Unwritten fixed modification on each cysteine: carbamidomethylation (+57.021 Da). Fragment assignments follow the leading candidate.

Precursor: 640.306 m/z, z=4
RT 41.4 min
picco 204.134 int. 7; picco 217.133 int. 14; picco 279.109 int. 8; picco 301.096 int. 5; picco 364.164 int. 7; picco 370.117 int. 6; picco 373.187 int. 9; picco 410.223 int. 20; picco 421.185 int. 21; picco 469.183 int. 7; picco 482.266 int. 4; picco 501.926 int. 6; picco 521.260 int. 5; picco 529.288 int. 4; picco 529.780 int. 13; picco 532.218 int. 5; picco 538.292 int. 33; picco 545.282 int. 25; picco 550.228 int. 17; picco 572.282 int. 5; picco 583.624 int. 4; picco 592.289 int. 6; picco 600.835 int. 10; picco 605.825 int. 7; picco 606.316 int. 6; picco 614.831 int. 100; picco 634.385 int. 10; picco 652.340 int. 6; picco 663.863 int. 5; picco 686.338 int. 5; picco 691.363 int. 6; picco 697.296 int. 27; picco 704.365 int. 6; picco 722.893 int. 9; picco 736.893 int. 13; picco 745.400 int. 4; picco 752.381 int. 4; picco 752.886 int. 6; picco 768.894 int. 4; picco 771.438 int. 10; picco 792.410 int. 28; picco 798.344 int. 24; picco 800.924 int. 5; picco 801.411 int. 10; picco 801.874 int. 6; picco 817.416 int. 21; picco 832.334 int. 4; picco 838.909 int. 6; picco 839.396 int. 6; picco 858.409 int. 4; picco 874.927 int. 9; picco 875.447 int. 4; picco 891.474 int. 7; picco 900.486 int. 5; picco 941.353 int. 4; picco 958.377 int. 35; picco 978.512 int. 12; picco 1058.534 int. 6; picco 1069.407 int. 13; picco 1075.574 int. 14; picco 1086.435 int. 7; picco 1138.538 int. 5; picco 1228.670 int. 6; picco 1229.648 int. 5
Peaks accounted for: 204.134 is y2 +GK; 364.164 is y3 +C; 421.185 is y4 +G; 550.228 is y5 +E; 697.296 is y6 +F; 798.344 is y7 +T; 958.377 is y8 +C; 1086.435 is y9 +Q; 634.385 is b5; 771.438 is b6 +H; 1058.534 is b9 +TGE; 529.780 is b9++; 1228.670 is b10 +K(+42.01); 614.831 is b10++; 410.223 is b10+++; 736.893 is b12++ +PF; 800.924 is b13++ +Q; 532.218 is y5-H2O; 941.353 is y8-NH3; 1069.407 is y9-NH3; 521.260 is b9-NH3++; 605.825 is b10-H2O++; 606.316 is b10-NH3++; 792.410 is b13-NH3++; 373.187 is internal PFQ
Top hit: RHQLVHTGEK(+42.01)PFQCTFEGCGK, 65% / (+42.01)-RHQLVHTGEKPFQCTFEGCGK, 30%
Positional isomers that this scan does not fully resolve.
Precursor neutral mass: 2557.195 Da

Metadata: Source organism: Homo sapiens. Sample details: strain: U2OS; treatment: hydroxyurea; time: 24 h; extract: His10-SUMO-2 conjugate purification (denaturing). Digestion enzyme: trypsin. Dissociation method: HCD.